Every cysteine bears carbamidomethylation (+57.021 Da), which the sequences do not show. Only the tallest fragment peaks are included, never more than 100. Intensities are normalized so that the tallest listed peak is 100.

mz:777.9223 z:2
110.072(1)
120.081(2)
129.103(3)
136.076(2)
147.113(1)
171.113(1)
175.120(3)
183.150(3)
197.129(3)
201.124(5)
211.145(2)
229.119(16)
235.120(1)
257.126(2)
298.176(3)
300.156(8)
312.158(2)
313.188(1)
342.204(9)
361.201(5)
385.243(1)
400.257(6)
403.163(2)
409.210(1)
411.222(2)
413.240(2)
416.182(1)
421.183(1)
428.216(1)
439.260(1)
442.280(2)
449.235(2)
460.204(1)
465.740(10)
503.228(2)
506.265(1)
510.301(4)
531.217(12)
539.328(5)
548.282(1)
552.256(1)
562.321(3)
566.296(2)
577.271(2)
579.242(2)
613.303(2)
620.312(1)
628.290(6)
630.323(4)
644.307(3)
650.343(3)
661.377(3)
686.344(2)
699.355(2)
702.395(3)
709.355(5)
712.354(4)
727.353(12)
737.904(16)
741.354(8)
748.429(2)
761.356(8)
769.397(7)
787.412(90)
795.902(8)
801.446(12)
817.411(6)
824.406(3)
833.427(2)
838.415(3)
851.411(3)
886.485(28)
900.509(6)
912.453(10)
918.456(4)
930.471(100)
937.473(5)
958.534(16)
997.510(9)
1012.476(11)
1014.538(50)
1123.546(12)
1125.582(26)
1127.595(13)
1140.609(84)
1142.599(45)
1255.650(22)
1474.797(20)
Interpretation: VEALQQVPLSEWR
ID confidence: 99%
PTMs: none; Calculated monoisotopic mass: 1553.8202 Da; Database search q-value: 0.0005
Assignments:
175.120,y1
201.124,a2
229.119,b2
300.156,b3
313.188,int(ALQ)
361.201,y2
385.243,a4
403.163,int(SEW)
413.240,b4
577.271,y4
613.303,int(PLSEW)
787.412,y6
886.485,y7
997.510,y8-17
1014.538,y8
1125.582,y9-17
1142.599,y9
Likely also present: TPVVDSTGVPHILEHSVLSGSAK [z=3] - y1 147.113, b3 298.176, y5 449.235, y6 562.321, y14 1474.797

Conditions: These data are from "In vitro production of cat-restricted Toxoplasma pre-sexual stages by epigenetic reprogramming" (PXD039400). Species in the dataset: Homo sapiens and Toxoplasma gondii RH. Experimental condition: strain: RH AP2XII-1 mAID / AP2XI-2 mAID; material: infected human foreskin fibroblast cells; genotype: AP2XII-1 and AP2XI-2 conditional double knockdown (auxin-inducible degron); treatment: indole-3-acetic acid (AP2 depletion); time: 48 h; medium: DMEM with 10% fetal bovine serum. The proteins underwent trypsin digestion. Note that the instrument was Q Exactive HF.